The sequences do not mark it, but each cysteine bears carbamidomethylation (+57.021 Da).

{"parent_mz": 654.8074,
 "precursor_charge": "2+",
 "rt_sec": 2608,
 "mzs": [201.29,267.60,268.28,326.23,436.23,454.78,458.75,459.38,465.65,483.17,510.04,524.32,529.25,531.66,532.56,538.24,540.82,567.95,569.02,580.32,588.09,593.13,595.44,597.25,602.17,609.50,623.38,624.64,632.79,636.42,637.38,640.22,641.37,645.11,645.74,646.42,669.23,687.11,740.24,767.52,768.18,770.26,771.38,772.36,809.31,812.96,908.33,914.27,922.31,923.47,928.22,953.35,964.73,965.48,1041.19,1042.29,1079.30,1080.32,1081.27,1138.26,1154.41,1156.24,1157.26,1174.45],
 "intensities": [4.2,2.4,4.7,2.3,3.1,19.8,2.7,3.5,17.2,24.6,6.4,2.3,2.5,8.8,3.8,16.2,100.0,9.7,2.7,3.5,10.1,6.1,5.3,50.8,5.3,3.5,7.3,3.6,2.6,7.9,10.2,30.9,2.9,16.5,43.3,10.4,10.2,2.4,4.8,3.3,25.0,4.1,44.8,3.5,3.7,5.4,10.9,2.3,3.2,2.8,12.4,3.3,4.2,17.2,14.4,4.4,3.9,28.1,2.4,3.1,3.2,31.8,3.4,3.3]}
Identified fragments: 454.78 = y7^2; 483.17 = y8^2; 531.66 = y9-18^2; 538.24 = b5; 540.82 = y9^2; 588.09 = y10-18^2; 597.25 = y10^2; 640.22 = y5; 641.37 = y5 isotope; 645.74 = precursor-18^2; 669.23 = b6; 740.24 = a7; 768.18 = b7; 771.38 = y6; 772.36 = y6 isotope; 908.33 = y7; 928.22 = b8; 965.48 = y8; 1041.19 = b9; 1042.29 = b9 isotope; 1080.32 = y9; 1081.27 = y9 isotope; 1138.26 = b10-18; 1156.24 = b10; 1157.26 = b10 isotope
Likeliest peptide: DIDGHMVCLDK[Label:13C(6)]
Probability correct: 99%
Next best: none found
Mass error: +4.4 ppm
Share of listed intensity explained: 73%
Bond coverage: 10 of 10
Protein's organism: Mus musculus
Neutral mass: 1307.600 Da
Stretches of unproven order: none

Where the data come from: Organism: Mus musculus. Sample details: strain: TtT/GF; material: cultured cells; silac mix: vehicle (light) and SB431542 TGFβ receptor I inhibitor (heavy); fraction: fraction 2. Proteins were subjected to digestion with trypsin. Run on LTQ Orbitrap. Fragment masses are of low resolution, good to about 0.5 m/z.